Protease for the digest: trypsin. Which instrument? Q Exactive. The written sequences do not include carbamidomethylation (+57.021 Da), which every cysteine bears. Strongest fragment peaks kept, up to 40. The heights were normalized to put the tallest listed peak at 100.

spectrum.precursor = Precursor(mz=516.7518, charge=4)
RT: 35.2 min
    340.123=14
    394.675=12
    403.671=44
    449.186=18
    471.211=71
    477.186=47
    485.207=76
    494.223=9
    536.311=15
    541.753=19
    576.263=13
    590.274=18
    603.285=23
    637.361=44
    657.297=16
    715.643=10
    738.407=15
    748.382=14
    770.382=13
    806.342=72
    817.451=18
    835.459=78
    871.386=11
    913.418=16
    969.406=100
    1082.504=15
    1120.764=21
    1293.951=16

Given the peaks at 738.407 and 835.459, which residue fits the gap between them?
Here the gap is 97.052, a match for proline (P) with its residue mass of 97.053.

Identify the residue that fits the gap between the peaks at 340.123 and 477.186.
The match is histidine (H): gap 137.063, residue mass 137.059.

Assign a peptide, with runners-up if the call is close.
#1 SHDHITDYIM(+15.99)PTTFELK (confidence 99%)

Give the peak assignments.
[(340.123, "b3"), (394.675, "b7-H2O++"), (403.671, "b7++"), (477.186, "b4"), (485.207, "b8++"), (536.311, "y4"), (541.753, "b9++"), (590.274, "b5"), (637.361, "y5"), (738.407, "y6"), (806.342, "b7"), (817.451, "y7-H2O"), (835.459, "y7"), (969.406, "b8"), (1082.504, "b9")]

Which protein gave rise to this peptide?
Phytyl ester synthase 2, chloroplastic (PES2, Q9LW26), residues 390 to 406; the same sequence is also encoded elsewhere (other genes: 4).